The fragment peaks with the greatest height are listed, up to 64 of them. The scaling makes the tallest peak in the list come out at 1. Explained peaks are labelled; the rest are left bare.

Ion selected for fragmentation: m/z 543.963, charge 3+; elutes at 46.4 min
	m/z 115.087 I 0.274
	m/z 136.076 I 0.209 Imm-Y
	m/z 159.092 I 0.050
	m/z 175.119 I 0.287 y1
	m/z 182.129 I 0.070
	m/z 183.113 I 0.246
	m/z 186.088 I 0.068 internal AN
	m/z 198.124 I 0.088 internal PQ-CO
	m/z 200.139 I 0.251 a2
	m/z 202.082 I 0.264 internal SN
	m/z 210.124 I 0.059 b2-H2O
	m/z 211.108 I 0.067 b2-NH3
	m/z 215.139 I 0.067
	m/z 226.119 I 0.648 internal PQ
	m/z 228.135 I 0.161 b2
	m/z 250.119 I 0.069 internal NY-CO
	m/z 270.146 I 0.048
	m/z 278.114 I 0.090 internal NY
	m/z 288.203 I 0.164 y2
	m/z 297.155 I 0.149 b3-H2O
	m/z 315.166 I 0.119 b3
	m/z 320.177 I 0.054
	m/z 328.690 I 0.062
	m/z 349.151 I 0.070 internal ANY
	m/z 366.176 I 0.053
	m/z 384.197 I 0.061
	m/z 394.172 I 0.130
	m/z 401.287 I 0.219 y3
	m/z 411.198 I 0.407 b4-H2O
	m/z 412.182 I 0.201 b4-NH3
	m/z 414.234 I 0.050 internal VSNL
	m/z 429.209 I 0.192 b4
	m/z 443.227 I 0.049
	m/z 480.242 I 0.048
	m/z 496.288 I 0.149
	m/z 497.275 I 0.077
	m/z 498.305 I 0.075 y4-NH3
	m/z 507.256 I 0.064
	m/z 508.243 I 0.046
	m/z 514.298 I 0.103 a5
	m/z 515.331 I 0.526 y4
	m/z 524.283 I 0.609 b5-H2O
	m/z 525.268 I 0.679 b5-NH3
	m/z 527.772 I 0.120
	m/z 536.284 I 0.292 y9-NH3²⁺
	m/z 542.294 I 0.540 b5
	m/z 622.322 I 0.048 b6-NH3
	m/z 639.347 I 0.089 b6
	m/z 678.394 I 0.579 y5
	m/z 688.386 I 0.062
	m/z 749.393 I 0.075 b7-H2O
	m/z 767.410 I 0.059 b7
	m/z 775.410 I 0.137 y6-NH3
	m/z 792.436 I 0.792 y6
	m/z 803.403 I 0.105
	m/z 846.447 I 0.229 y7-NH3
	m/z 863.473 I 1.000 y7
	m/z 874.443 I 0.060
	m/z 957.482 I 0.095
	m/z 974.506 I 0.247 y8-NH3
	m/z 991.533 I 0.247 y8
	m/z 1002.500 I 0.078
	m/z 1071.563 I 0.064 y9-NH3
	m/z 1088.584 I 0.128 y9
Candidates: {"QVSNLPQANYNLLR": "99%"}
PTMs: none
Chemical formula: C71H116N22O22
Calculated mass: 1628.8635 Da
Backbone bonds with an ion: 12 of 13
Source protein: Rho GTPase-activating protein 22 (ARHGAP22, Q7Z5H3)
Species: Homo sapiens
Order not fixed by the main ion series: Q1-V2

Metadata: The sample material stems from Homo sapiens. Protease used: trypsin. The technique used to fragment the peptides was HCD.